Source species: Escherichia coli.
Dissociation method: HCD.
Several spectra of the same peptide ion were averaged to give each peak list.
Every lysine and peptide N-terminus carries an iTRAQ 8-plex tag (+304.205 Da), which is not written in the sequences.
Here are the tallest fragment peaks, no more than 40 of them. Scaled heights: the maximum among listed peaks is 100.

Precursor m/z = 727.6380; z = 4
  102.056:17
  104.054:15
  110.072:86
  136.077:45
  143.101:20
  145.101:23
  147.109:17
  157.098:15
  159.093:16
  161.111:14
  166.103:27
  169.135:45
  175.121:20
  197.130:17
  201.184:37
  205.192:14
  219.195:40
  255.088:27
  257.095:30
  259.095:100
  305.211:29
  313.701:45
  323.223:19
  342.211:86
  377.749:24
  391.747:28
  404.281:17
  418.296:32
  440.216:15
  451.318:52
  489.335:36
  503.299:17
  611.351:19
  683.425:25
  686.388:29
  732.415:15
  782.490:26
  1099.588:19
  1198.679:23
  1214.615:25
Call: IAHGVPVGGELEMVDGTTLSHSLAGR - 0.90
Theoretical neutral mass: 2906.5227 Da; Share of listed intensity explained: 52%; Residues the ladder does not order: P6-E10, L11-E12, M13-V14, G16-H21, S22-G25
Annotation: Imm-E = 102.056, Imm-M = 104.054, Imm-H = 110.072, int(GV) = 157.098, int(VP-CO) = 169.135, y1 = 175.121, int(VP) = 197.130, whole tag = 305.211, b3(2+) = 313.701, b4(2+) = 342.211, b5(2+) = 391.747, b1 = 418.296, int(PVGGE) = 440.216, b2 = 489.335, y5 = 503.299, b10(2+) = 611.351, b4 = 683.425, b12(2+) = 732.415, b5 = 782.490, y11 = 1099.588, y12 = 1214.615